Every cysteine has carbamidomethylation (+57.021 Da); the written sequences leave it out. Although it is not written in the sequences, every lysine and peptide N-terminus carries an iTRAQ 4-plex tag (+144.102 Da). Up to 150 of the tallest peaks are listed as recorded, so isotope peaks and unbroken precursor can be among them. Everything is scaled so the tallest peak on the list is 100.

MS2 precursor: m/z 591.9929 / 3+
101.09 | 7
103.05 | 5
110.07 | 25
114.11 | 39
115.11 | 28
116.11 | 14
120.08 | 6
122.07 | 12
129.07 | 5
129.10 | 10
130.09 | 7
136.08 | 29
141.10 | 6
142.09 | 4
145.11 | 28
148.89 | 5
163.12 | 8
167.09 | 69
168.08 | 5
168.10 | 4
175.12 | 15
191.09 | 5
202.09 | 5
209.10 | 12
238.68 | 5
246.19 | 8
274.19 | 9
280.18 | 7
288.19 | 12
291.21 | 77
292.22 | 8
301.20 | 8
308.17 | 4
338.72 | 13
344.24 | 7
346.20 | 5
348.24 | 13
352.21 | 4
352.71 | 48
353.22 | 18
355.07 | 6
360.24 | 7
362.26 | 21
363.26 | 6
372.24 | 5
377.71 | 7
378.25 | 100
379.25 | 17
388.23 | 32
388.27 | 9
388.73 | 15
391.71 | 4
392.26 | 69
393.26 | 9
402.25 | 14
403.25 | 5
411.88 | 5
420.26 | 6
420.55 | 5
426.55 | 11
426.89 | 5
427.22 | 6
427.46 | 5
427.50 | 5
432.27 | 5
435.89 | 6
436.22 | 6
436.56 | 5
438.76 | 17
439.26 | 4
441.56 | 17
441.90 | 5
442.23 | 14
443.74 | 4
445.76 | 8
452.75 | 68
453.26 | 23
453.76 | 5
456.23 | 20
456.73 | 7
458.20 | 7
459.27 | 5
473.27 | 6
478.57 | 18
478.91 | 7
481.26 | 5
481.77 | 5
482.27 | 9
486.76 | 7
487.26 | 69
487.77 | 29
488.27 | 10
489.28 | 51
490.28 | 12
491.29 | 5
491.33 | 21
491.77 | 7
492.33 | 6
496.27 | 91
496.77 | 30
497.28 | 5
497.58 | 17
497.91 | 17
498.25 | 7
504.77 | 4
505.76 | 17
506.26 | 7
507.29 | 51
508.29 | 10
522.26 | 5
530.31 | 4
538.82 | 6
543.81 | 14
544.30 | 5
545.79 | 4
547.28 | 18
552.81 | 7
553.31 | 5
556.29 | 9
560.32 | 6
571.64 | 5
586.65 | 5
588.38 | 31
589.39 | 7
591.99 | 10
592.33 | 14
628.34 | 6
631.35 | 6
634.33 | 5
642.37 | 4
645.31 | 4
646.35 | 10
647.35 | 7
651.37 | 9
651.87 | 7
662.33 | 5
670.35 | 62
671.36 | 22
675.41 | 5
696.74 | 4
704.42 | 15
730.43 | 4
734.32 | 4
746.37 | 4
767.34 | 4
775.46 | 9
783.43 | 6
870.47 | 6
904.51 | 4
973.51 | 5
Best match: SKAEAESLYQ[Deamidated]SK (0.99)
PTMs: deamidation on Q10 | Chemical formula: C69[13C]9H128N17[15N]3O26 | Share of listed intensity explained: 52% | Bonds covered: 9 of 11 | Species: Homo sapiens | Residues whose order the peaks leave open: S1-A3
Assigned peaks: 114.11 is reporter ion; 115.11 is reporter ion; 116.11 is reporter ion; 136.08 is imm. Y; 274.19 is y1-17; 288.19 is b3^2; 291.21 is y1; 292.22 is y1 iso1; 344.24 is int(KA); 352.71 is b4^2; 353.22 is b4^2 iso1; 360.24 is y2-18; 378.25 is y2; 379.25 is y2 iso1; 388.23 is b5^2; 388.73 is b5^2 iso1; 427.22 is y6-17^2; 443.74 is b6-18^2; 452.75 is b6^2; 453.26 is b6^2 iso1; 453.76 is b6^2 iso2; 487.26 is b7-18^2; 487.77 is b7-18^2 iso1; 488.27 is b7-18^2 iso2; 489.28 is y3-18; 490.28 is y3-18 iso1; 491.29 is y3-18 iso2; 496.27 is b7^2; 496.77 is b7^2 iso1; 497.28 is b7^2 iso2; 507.29 is y3; 508.29 is y3 iso1; 543.81 is b8-18^2; 544.30 is b8-18^2 iso1; 552.81 is b8^2; 553.31 is b8^2 iso1; 670.35 is y4; 671.36 is y4 iso1; 704.42 is b4; 775.46 is b5; 783.43 is y5; 870.47 is y6; 904.51 is b6; 973.51 is b7-18

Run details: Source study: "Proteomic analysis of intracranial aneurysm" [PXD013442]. Material from Homo sapiens was analysed. Sample details: material: brain vessel tissue; groups in itraq mix: control and three intracranial aneurysm subgroups (pooled). The digesting enzyme was trypsin. Fragmentation by HCD; spectra measured on LTQ Orbitrap.